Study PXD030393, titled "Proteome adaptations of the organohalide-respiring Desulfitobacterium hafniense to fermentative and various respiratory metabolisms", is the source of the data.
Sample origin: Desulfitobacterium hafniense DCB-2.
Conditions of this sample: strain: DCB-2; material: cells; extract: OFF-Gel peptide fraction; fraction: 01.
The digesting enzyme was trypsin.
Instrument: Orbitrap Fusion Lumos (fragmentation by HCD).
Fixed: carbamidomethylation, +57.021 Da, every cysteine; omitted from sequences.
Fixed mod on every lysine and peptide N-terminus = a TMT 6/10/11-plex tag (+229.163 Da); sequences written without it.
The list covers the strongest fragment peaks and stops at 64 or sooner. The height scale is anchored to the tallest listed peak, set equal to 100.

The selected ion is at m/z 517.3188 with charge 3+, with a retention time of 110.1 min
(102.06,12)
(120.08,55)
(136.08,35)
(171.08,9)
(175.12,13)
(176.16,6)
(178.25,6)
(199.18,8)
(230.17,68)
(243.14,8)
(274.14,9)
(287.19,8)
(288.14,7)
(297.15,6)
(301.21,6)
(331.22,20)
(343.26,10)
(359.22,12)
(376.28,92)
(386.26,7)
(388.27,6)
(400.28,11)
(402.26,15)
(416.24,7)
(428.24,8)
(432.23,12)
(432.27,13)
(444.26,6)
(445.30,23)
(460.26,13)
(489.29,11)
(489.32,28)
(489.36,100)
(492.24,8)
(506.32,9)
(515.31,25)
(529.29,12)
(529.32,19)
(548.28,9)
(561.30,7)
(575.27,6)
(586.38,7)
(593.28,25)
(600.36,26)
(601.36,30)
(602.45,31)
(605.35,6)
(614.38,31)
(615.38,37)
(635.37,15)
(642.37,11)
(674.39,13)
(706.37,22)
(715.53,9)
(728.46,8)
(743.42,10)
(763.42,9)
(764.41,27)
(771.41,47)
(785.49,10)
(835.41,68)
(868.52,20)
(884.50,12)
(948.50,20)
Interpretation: M(ox)DTLELLLK
How sure: 99%
Alternatives: none in contention
Modifications: oxidation on M1
Molecular formula: C64[13C]8H126N12[15N]2O20S
Error: +9.2 ppm
Intensity explained: 44%
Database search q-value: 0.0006
Source protein: XkdN-like protein (Dhaf_4806, B8FZ49)
Protein's organism: Desulfitobacterium hafniense
Neutral mass: 1548.935 Da
Residues the ladder does not order: M1-D2
Peaks accounted for:
489.36 → y(2)
376.28 → y(1)
835.41 → b(5)
230.17 → cleaved tag
771.41 → b(5)-CH4SO
602.45 → y(3)
593.28 → b(3)
706.37 → b(4)
948.50 → b(6)
529.29 → b(3)-CH4SO
884.50 → b(6)-CH4SO
102.06 → immonium E
642.37 → b(4)-CH4SO
715.53 → y(4)
428.24 → b(2)-CH4SO
492.24 → b(2)
575.27 → b(3)-H2O